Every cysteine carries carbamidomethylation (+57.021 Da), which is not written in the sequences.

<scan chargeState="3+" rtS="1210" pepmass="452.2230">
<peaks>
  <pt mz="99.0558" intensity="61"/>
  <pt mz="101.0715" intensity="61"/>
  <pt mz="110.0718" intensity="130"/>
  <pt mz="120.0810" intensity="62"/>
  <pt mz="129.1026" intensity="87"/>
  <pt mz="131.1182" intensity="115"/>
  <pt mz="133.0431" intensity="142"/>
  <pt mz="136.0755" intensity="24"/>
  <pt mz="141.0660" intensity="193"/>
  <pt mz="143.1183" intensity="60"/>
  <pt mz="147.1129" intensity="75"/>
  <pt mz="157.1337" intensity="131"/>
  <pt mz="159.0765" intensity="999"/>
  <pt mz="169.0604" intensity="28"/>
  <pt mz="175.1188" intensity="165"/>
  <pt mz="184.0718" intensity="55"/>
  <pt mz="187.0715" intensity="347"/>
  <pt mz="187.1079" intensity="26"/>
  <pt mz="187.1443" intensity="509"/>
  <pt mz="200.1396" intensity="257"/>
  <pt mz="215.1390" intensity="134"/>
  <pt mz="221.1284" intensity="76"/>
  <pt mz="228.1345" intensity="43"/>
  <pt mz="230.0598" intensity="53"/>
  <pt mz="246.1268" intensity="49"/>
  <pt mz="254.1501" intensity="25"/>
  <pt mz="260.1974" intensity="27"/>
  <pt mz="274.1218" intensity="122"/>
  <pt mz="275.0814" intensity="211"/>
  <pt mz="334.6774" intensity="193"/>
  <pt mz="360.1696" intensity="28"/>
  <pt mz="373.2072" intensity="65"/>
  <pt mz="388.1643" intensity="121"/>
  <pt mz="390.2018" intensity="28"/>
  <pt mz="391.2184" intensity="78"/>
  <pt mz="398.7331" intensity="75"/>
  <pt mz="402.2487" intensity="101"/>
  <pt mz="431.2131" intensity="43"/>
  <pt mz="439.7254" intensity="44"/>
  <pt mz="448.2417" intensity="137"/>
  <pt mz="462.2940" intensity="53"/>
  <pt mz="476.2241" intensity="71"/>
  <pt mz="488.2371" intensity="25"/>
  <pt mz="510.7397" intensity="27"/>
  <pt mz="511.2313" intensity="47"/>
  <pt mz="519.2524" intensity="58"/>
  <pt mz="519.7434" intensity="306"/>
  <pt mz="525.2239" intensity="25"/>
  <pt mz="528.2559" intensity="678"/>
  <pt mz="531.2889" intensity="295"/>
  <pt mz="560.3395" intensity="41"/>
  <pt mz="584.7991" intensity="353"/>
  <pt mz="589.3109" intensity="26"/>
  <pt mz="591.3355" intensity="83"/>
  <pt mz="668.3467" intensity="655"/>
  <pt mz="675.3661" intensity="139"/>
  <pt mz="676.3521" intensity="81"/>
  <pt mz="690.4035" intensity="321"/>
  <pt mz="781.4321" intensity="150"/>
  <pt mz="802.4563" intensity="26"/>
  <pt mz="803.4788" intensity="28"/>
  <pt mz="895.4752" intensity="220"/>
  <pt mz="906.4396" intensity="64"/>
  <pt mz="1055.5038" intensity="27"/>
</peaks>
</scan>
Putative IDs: {"DALCNIHENIR": "very high, 99%"}
Formula: C55H91N19O19S | Calculated mass: 1353.6459 Da | Matched intensity: 66% | Bond coverage: 8 of 10 | Protein: Coatomer subunit alpha (COPA, P53621) | Species: Homo sapiens | Observed mass: 1353.647 Da | Residues whose order the peaks leave open: D1-A2, N9-I10
Assignments: immonium H (110.0718); immonium C(cam) (133.0431); a2 (159.0765); b2-H2O (169.0604); y1 (175.1188); b2 (187.0715); internal NI-CO (200.1396); internal NI (228.1345); internal LC-CO (246.1268); internal LC (274.1218); internal CN (275.0814); y5 2+ (334.6774); internal LCN (388.1643); y9 3+ (390.2018); y6 2+ (391.2184); y3 (402.2487); y7-NH3 2+ (439.7254); y7 2+ (448.2417); y8-H2O 2+ (519.2524); y8-NH3 2+ (519.7434); b9-H2O 2+ (525.2239); y8 2+ (528.2559); y4 (531.2889); y9 2+ (584.7991); y5 (668.3467); y6 (781.4321); y7 (895.4752); y8 (1055.5038)

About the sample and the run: Species: Homo sapiens. Acquired with HCD fragmentation.